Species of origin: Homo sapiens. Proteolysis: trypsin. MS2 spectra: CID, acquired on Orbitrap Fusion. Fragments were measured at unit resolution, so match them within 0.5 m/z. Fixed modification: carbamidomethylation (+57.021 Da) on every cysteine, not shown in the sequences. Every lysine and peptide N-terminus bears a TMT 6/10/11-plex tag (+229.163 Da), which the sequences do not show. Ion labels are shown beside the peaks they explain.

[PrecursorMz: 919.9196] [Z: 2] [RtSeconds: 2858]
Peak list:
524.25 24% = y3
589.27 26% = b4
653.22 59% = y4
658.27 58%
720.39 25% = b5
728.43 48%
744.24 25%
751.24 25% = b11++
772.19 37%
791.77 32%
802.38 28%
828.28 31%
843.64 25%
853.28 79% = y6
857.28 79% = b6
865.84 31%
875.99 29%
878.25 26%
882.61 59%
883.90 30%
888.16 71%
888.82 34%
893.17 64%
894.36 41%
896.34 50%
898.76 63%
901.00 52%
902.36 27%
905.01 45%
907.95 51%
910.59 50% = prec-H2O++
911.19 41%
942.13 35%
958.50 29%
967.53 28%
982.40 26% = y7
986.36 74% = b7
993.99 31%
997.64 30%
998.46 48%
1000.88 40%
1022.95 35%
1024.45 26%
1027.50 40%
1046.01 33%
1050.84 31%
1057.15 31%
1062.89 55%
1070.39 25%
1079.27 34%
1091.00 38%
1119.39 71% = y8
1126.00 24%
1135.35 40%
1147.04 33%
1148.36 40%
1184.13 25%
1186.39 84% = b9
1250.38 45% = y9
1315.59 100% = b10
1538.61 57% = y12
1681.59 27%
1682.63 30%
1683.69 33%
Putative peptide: ASSNMHEAEEWYR 99%
Molecular formula: C76[13C]4H116N21[15N]O26S; Calculated mass: 1837.8256 Da; Precursor error: -0.5 ppm; Matched intensity: 31%; Bond coverage: 8 of 12; From protein: Glial fibrillary acidic protein (GFAP, P14136); Organism: Homo sapiens; Precursor neutral mass: 1837.825 Da; Cleavage: one end was not made by the enzyme